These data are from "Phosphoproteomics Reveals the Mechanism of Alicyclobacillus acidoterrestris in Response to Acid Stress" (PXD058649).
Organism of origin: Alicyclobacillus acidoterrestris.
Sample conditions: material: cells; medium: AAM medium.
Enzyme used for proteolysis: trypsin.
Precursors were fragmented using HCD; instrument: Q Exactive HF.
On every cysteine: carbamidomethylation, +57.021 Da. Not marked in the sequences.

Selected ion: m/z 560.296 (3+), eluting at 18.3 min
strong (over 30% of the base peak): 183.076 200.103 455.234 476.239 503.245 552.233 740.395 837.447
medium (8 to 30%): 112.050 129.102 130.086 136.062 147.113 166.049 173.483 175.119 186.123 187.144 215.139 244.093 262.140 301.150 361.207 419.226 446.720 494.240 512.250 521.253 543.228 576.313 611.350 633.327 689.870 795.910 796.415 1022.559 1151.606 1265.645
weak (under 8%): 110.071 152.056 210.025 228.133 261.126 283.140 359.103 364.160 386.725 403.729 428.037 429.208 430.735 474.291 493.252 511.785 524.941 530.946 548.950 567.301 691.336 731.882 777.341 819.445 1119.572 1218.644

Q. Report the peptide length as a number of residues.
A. Its length is 15 residues.

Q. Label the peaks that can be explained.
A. 147.113 (y1 +K) | 262.140 (y2 +D) | 361.207 (y3 +V) | 474.291 (y4 +I) | 611.350 (y5 +H) | 740.395 (y6 +E) | 837.447 (y7 +P) | 419.226 (y7 2+) | 1022.559 (y9 +GK) | 511.785 (y9 2+) | 1151.606 (y10 +E) | 1265.645 (y11 +N) | 633.327 (y11 2+) | 689.870 (y12 2+ +L) | 200.103 (b2 +AQ) | 301.150 (b3 +T) | 129.102 (y1-H2O) | 130.086 (y1-NH3) | 567.301 (y10-H2O 2+) | 731.882 (y13-NH3 2+) | 795.910 (y14-NH3 2+) | 183.076 (b2-NH3) | 283.140 (b3-H2O) | 186.123 (internal GK) | 187.144 (internal TL-CO) | 215.139 (internal TL) | 228.133 (internal LN) | 244.093 (internal NE) | 364.160 (internal PEH) | 429.208 (internal NEGK) | 576.313 (internal PEHIV) | 691.336 (internal PEHIVD) | 110.071 (H immonium) | 796.415 (y14-NH3 2+ iso1)

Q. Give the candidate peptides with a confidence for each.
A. AQTLNEGKPEHIVDK
ID confidence: almost certain, 99%

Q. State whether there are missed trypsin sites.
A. No.

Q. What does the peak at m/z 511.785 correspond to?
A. m/z 511.785 = y9 2+; the last 9 residues (GKPEHIVDK), charge 2+.

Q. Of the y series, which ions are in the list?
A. y1, y2, y3, y4, y5, y6, y7, y9, y10, y11 and y12.

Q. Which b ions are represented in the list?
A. b2 and b3.